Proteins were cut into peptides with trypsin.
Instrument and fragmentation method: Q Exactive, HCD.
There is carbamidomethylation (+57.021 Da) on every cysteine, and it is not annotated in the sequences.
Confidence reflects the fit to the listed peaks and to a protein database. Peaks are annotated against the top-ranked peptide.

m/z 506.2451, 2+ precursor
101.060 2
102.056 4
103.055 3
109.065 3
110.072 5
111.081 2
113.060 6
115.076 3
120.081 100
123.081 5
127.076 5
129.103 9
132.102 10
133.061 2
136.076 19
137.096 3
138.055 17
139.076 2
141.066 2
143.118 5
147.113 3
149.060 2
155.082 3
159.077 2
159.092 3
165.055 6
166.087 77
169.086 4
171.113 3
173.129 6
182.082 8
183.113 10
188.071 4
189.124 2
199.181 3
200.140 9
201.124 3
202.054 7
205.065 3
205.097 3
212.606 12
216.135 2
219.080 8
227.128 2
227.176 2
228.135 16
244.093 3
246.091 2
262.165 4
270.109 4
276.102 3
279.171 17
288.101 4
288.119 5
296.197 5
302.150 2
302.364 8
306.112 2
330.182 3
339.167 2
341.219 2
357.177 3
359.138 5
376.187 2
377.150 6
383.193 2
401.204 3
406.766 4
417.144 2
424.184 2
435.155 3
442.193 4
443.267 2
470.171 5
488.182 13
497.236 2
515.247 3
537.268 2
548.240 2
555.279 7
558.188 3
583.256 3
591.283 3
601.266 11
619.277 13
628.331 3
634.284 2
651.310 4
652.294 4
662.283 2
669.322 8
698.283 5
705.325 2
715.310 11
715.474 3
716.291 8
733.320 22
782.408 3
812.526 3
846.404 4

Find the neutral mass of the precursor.
Mass (neutral) 1010.476 Da, computed as (m/z − 1.00728) × 2.

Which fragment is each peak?
imm. F = 120.081 | y_1 = 166.087 | b_7 = 733.320 | y_2 = 279.171 | int LN = 228.135 | b_6 = 619.277 | b_5-18 = 488.182 | b_7-18 = 715.310 | b_6-18 = 601.266 | int LN-28 = 200.140 | b_2 = 219.080 | b_7-64 = 669.322 | b_7-17 = 716.291 | b_6-64 = 555.279 | b_4 = 377.150 | b_4-18 = 359.138 | int GTE = 288.119 | int GTE-18 = 270.109 | int M[Oxidation]GT-18 = 288.101 | b_5-64 = 442.193 | imm. E = 102.056 | b_8 = 846.404 | a_6 = 591.283 | b_3 = 276.102 | b_8-64 = 782.408 | int ELN = 357.177 | int GTEL = 401.204 | b_2-64 = 155.082 | int M[Oxidation]GTE = 435.155 | int M[Oxidation]G = 205.065 | int ELN-18 = 339.167 | y_3-17 = 376.187 | a_7 = 705.325 | prec-18^2 = 497.236 | int M[Oxidation]GT = 306.112 | int LNL = 341.219 | int GT = 159.077 | int GT-18 = 141.066

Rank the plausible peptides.
AM[Oxidation]GTELNLF (confidence 0.99)

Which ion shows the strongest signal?
m/z 120.081 is due to imm. F, that is, the immonium ion of phenylalanine.

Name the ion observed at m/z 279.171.
m/z 279.171 is y_2: the last 2 residues (LF), charge 1+.